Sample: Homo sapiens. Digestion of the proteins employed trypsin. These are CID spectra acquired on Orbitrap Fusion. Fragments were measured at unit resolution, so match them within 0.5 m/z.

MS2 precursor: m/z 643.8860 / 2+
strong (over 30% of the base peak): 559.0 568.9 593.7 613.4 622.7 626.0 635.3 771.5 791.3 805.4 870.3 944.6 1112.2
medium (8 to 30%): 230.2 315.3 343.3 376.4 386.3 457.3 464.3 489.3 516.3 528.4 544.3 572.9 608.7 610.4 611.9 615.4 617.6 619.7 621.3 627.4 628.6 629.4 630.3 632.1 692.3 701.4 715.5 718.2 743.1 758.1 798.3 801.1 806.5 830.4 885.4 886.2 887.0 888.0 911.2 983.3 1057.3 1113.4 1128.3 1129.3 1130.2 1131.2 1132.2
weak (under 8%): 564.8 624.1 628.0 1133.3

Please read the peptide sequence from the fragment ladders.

The 2+ precursor at m/z 643.8860 corresponds to a neutral mass of 1285.757 Da.

The y series is read from the C-terminus and starts from water plus a proton (19.018):
y(n) 743.1: +724.1 = a gap that this step does not resolve
y(n) 830.4: +87.3 = S
y(n) 944.6: +114.2 = N
Subtract the last y ion from the whole peptide (MH+): 342.2 = L/I with the terminal +229.16

Here is the b series, read from the N-terminus and starting from a proton (1.007):
b1 343.3: +342.3 = L/I with the terminal +229.16
b2 457.3: +114.0 = N
b3 544.3: +87.0 = S
b5 771.5: +227.2 = perhaps A + R, or L/I + N, or Q + V (order unknown)
b6 870.3: +98.8 = V
b7 983.3: +113.0 = L/I
b8 1112.2: +128.9 = E
How far from the last b ion to MH+ minus water? 156.6 = R

Together the steps give [TMT6plex]-LNS<gap 227.2>VLER, with each open stretch written as its mass. Leu and Ile weigh the same, so both are written L.

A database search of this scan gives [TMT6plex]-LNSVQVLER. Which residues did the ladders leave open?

- VQ: calculated 227.127, observed 227.2
The peptide's calculated mass is 1285.756 Da.

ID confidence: high, 99%
Identified fragments:
y6 743.1
y7 830.4
y8 944.6
b1 343.3
b2 457.3
b3 544.3
b5 771.5
b6 870.3
b7 983.3
b8 1112.2
a3 or y4 516.3
b8 iso1 1113.4